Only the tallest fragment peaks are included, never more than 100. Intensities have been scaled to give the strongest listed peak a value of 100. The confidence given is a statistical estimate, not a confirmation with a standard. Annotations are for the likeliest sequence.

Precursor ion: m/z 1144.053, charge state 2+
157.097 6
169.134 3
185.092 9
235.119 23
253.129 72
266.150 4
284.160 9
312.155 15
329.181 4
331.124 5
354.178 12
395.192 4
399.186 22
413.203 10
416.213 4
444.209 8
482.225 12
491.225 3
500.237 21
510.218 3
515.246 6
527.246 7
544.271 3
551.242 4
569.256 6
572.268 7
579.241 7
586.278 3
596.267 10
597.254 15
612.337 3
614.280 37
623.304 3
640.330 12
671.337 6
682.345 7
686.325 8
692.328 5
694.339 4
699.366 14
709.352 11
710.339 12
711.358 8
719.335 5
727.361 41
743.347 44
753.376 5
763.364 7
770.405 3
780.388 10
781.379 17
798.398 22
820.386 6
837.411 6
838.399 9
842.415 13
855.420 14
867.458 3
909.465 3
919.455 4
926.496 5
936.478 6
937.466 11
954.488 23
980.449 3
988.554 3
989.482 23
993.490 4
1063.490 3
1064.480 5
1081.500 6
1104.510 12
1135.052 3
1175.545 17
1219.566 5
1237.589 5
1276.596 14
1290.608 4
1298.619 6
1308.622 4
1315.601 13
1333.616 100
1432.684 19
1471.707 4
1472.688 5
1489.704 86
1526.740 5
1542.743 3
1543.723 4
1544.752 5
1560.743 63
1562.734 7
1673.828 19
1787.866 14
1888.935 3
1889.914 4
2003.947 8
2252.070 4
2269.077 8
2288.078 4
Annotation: 253.129 is y(2) +PH, 354.178 is y(3) +T, 686.325 is y(6) +ANF, 743.347 is y(7) +G, 842.415 is y(8) +V, 989.482 is y(9) +F, 1104.510 is y(10) +D, 1175.545 is y(11) +A, 1276.596 is y(12) +T, 1333.616 is y(13) +G, 1432.684 is y(14) +V, 1489.704 is y(15) +G, 1560.743 is y(16) +A, 1673.828 is y(17) +L, 837.411 is y(17)^2, 1787.866 is y(18) +N, 2003.947 is y(20) +DT, 185.092 is b(2) +SP, 284.160 is b(3) +V, 399.186 is b(4) +D, 500.237 is b(5) +T, 614.280 is b(6) +N, 727.361 is b(7) +L, 798.398 is b(8) +A, 855.420 is b(9) +G, 954.488 is b(10) +V, 1298.619 is b(14), 1544.752 is b(16) +FV, 235.119 is y(2)-H2O, 1315.601 is y(13)-H2O, 1471.707 is y(15)-H2O, 1472.688 is y(15)-NH3, 1542.743 is y(16)-H2O, 1543.723 is y(16)-NH3, 266.150 is b(3)-H2O, 482.225 is b(5)-H2O, 596.267 is b(6)-H2O, 597.254 is b(6)-NH3, 709.352 is b(7)-H2O, 710.339 is b(7)-NH3, 780.388 is b(8)-H2O, 781.379 is b(8)-NH3, 838.399 is b(9)-NH3, 936.478 is b(10)-H2O, 937.466 is b(10)-NH3, 1526.740 is b(16)-H2O, 157.097 is a(2), 699.366 is a(7), 770.405 is a(8), 926.496 is a(10), 1135.052 is precursor-H2O^2, 312.155 is int(PVD), 329.181 is int(TNL), 331.124 is int(DTN), 413.203 is int(PVDT), 444.209 is int(DTNL), 527.246 is int(PVDTN), 640.330 is int(PVDTNL)
Putative IDs:
  SPVDTNLAGVGTADFVGANFTPH (prob. 0.99)
Modified residues: none; Intensity explained: 84%; Bond coverage: 18 of 22; Observed mass: 2286.091 Da; Cleavage: one end was not made by the enzyme; Order taken from the database: S1-P2, A18-F20, P22-H23

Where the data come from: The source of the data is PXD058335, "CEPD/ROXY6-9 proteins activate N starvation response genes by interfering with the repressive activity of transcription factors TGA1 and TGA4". Sample: Arabidopsis thaliana. Sample conditions: strain: Col-0; material: root; treatment: biotin 150 µM, 1 h; extract: streptavidin pull-down of biotinylated proteins. Digestion: trypsin. The instrument in this experiment was Q Exactive HF. The peak lists were processed by MaxQuant, which moves fragments of known charge to their 1+ m/z.